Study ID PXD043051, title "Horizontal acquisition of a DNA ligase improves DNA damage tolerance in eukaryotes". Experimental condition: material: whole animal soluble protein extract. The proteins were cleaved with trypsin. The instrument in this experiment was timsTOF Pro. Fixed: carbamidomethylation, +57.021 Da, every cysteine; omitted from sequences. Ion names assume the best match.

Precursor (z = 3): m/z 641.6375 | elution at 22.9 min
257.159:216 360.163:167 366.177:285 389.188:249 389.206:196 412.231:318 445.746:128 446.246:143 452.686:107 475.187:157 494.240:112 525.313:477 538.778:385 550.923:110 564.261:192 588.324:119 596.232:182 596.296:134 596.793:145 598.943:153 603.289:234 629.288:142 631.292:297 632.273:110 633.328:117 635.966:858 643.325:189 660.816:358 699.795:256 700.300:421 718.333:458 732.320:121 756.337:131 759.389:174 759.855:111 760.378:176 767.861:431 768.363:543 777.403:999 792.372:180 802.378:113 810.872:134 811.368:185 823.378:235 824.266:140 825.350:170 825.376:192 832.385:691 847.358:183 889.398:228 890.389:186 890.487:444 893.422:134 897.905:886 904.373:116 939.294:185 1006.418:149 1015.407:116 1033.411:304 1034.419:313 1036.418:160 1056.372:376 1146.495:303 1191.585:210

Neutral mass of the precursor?
Evaluating 3 × (m/z − 1.00728) gives 1921.891 Da.

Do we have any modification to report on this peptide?
No modification to report.

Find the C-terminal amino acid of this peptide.
Lysine, i.e. K.

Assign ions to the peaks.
{"412.231": "y3 +HQK", "525.313": "y4 +L", "777.403": "y6 +HD", "389.206": "y6^2+", "890.487": "y7 +I", "445.746": "y7^2+", "538.778": "y9^2+ +GE", "1191.585": "y10 +D", "596.296": "y10^2+", "660.816": "y11^2+ +E", "718.333": "y12^2+ +D", "767.861": "y13^2+ +V", "832.385": "y14^2+ +E", "897.905": "y15^2+ +M", "598.943": "y15^3+", "389.188": "b3 +KME", "603.289": "b5 +VD", "732.320": "b6 +E", "847.358": "b7 +D", "904.373": "b8 +G", "452.686": "b8^2+", "1033.411": "b9 +E", "1146.495": "b10 +I", "699.795": "b12^2+ +HD", "756.337": "b13^2+ +L", "257.159": "y2-18", "759.389": "y6-18", "760.378": "y6-17", "823.378": "y14-18^2+", "889.398": "y15-17^2+", "1015.407": "b9-18", "635.966": "precursor-17^3+", "366.177": "internal-IHD", "475.187": "internal-MEVD", "494.240": "internal-DLHQ", "446.246": "y7^2+ iso1", "596.793": "y10^2+ iso1", "700.300": "b12^2+ iso1", "768.363": "y13^2+ iso1", "1034.419": "b9 iso1"}

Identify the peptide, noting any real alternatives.
KMEVDEDGEIHDLHQK
Posterior probability: 0.99